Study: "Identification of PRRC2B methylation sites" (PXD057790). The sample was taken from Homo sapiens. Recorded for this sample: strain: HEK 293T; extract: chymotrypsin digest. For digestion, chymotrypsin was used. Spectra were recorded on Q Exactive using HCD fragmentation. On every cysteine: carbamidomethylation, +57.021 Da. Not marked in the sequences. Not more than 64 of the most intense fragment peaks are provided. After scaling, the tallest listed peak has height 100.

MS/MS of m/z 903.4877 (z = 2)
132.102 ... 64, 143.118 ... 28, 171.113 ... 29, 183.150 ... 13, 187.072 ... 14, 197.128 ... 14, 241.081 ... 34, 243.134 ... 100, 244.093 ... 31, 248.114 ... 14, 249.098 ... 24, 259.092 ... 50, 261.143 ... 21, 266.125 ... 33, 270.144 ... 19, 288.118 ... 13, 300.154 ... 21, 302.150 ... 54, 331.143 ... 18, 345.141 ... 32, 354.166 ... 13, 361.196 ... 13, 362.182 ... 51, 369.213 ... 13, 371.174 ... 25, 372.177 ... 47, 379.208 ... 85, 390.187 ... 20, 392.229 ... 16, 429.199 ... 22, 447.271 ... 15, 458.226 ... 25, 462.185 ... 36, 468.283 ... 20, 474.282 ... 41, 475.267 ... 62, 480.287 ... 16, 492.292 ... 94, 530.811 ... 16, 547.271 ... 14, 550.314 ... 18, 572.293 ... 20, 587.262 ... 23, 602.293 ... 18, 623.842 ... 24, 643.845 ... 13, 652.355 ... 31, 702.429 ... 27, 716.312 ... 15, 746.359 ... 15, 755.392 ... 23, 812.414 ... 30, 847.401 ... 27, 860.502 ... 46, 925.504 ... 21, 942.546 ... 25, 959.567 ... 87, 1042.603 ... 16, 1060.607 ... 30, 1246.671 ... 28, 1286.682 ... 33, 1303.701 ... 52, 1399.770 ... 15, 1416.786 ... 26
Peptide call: QHIIPISAVTGEGIEEL - 99%
Modifications: none
Formula: C80H132N20O27
Theoretical neutral mass: 1804.9571 Da
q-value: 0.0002
Taxon: Homo sapiens
Neutral mass: 1804.961 Da
Order not shown by the fragments: Q1-H2, P5-I6, S7-A8, G11-E12
Identified fragments: 132.102 is y1; 143.118 is AV-CO internal; 171.113 is AV internal; 187.072 is GE internal; 241.081 is EE-H2O internal; 243.134 is y2-H2O; 244.093 is GEG internal; 248.114 is b2-H2O; 249.098 is b2-NH3; 259.092 is EE internal; 261.143 is y2; 266.125 is b2; 288.118 is TGE internal; 300.154 is EGI internal; 345.141 is TGEG internal; 361.196 is b3-H2O; 362.182 is b3-NH3; 369.213 is PISA internal; 372.177 is y3-H2O; 379.208 is b3; 390.187 is y3; 429.199 is EGIE internal; 468.283 is PISAV internal; 474.282 is b4-H2O; 475.267 is b4-NH3; 480.287 is b9^2; 492.292 is b4; 530.811 is b10^2; 550.314 is b11-H2O^2; 623.842 is b12^2; 643.845 is b13-NH3^2; 652.355 is b13^2; 702.429 is b6; 746.359 is y7; 847.401 is y8; 860.502 is b8; 942.546 is b9-NH3; 959.567 is b9; 1042.603 is b10-H2O; 1060.607 is b10; 1246.671 is b12; 1286.682 is b13-NH3; 1303.701 is b13; 1399.770 is b14-NH3; 1416.786 is b14